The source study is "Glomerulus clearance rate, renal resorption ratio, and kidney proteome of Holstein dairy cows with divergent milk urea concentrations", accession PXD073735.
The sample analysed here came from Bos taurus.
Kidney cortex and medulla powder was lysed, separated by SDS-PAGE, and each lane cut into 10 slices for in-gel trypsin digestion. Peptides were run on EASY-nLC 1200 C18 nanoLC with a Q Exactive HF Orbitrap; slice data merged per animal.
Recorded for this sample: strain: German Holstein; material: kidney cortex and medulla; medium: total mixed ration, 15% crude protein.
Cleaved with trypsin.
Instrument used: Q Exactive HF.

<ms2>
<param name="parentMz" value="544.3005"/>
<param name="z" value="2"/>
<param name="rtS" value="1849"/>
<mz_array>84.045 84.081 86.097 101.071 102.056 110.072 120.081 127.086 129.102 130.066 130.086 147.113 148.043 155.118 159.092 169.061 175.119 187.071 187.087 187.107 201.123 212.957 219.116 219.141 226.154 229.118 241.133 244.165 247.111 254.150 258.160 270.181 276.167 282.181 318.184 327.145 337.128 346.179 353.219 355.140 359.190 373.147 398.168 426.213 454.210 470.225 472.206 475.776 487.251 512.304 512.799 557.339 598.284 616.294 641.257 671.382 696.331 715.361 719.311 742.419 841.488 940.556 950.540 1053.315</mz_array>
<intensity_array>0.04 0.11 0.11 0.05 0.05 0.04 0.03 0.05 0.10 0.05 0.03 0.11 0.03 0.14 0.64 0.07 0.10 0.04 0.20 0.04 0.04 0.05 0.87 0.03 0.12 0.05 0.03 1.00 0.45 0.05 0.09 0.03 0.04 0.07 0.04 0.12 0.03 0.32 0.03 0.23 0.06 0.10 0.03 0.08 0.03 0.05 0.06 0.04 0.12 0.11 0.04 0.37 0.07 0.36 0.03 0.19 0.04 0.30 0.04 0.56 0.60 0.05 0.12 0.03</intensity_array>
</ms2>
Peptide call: M[Oxidation]VVANPALTR (almost certain)
Mods: oxidation on M1; Molecular formula: C46H82N14O14S; Calculated mass: 1086.5856 Da; Explained intensity: 43%; Source protein: Cysteine sulfinic acid decarboxylase (CSAD, A0AAA9T8U5); Protein positions: 487-496; Neutral mass: 1086.586 Da; Residues whose order the peaks leave open: P6-L8
Interpreted peaks:
- immonium L/I, 86.097
- y1, 175.119
- a2, 219.116
- b2, 247.111
- int VVA, 270.181
- y2, 276.167
- b3-64, 282.181
- a3, 318.184
- b3, 346.179
- b4-64, 353.219
- precursor-64(2+), 512.304
- y5, 557.339
- y6, 671.382
- y7, 742.419
- y8, 841.488
- y9, 940.556
Probably mixed in: EGWVEQDPK (2+), giving y1 147.113, b2 187.071, y2 244.165, y3 359.190, b3 373.147, y4 487.251, y5 616.294, y6 715.361